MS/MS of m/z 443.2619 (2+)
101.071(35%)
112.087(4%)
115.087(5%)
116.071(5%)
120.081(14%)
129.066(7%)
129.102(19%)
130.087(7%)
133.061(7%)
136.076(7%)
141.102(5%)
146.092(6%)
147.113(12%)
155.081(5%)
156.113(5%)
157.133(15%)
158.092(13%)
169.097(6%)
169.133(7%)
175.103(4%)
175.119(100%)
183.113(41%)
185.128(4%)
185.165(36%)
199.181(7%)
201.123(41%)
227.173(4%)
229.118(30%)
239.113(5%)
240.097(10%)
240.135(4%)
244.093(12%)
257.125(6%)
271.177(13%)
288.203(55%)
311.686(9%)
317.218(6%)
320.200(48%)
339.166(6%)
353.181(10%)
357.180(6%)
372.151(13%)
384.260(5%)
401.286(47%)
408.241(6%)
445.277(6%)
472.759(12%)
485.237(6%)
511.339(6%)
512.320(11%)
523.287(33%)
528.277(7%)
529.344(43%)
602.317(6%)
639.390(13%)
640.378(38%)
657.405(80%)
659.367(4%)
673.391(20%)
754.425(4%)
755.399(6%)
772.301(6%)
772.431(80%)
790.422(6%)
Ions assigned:
mz,ion
175.119,y1 +R
288.203,y2 +L
401.286,y3 +L
529.344,y4 +Q
657.405,y5 +Q
772.431,y6 +D
229.118,b2 +LD
357.180,b3 +Q
485.237,b4 +Q
158.092,y1-NH3
271.177,y2-NH3
384.260,y3-NH3
511.339,y4-H2O
512.320,y4-NH3
640.378,y5-NH3
754.425,y6-H2O
755.399,y6-NH3
339.166,b3-H2O
201.123,a2
199.181,int LL-CO
227.173,int LL
244.093,int DQ
257.125,int QQ
372.151,int DQQ
101.071,Imm-Q
112.087,Imm-R-NH3
Candidates, best first:
1. LDQQLLR	0.99
Chemical formula: C38H68N12O12; Precursor error: +1.4 ppm; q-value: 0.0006; Observed mass: 884.509 Da; Order not fixed by the main ion series: none

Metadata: organism=Salmo salar. Experimental condition: material: blood serum. Protein digestion was performed with trypsin. Peptides were fragmented with HCD and the spectra were recorded on Q Exactive.